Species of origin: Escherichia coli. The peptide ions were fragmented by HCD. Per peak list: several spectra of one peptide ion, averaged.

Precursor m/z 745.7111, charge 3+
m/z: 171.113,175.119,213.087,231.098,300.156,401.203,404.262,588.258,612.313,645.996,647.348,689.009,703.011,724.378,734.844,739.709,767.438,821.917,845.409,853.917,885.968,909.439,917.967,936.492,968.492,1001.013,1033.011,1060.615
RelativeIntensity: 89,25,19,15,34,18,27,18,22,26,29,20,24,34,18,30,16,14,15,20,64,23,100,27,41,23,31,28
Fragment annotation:
y15++	917.967
b2	171.113
y15-CH4SO++	885.968
y16++	968.492
b3	300.156
prec-CH4SO+++	724.378
y17++	1033.011
prec-H2O+++	739.709
y5	647.348
b10	1060.615
y16-CH4SO++	936.492
y3	404.262
y16+++	645.996
y17-CH4SO++	1001.013
y17+++	689.009
ET-H2O internal	213.087
b4	401.203
y12++	734.844
y9++	588.258
b7	767.438
y7-CH4SO	845.409
ET internal	231.098
Peptide candidates: {"GLETPLRPPVHEM[+15.9949]DNETRK": 0.90}
Modifications: oxidation on M13
Molecular formula: C94H155N29O32S
Explained intensity: 85%
Cleavages seen: 7 of 18
Protein match: GTP cyclohydrolase 1 (folE, P0A6T5)
Residues: 19-37